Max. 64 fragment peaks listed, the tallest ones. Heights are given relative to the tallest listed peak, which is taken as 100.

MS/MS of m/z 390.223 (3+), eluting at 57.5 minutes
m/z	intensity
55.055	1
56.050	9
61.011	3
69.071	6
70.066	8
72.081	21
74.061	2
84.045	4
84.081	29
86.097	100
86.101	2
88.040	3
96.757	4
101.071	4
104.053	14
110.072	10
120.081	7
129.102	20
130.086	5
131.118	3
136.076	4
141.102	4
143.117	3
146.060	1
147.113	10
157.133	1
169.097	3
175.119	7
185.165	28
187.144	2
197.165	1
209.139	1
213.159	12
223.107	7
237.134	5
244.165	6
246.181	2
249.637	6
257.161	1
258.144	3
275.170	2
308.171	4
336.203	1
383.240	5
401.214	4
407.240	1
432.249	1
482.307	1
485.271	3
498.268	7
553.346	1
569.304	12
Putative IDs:
1. KIQDMAVHVK (prob. 99%)
Chemical formula: C51H89N15O14S; Theoretical neutral mass: 1167.6434 Da; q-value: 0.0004; Protein: T-complex protein 1 subunit eta (TRIADDRAFT_51102, B3SBX6); Location: 139-148; Precursor neutral mass: 1167.647 Da; Residues the ladder does not order: K1-D4
Annotation: 72.08: imm. V | 74.06: y1^2+ | 84.05: imm. Q-NH3 | 84.08: imm. K-NH3 | 86.10: imm. L/I | 88.04: imm. D | 101.07: imm. Q | 104.05: imm. M | 110.07: imm. H | 129.10: y1-H2O | 130.09: y1-NH3 | 147.11: y1 | 209.14: int. VH-CO | 237.13: int. VH | 246.18: y2 | 308.17: int. AVH | 336.20: int. VHV | 383.24: y3 | 407.24: int. AVHV | 482.31: y4 | 485.27: b4 | 553.35: y5

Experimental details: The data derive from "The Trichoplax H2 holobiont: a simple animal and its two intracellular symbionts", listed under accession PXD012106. Biological source: Trichoplax sp. H2. Protein cleavage by trypsin. The instrument was Q Exactive, and the fragmentation method was HCD.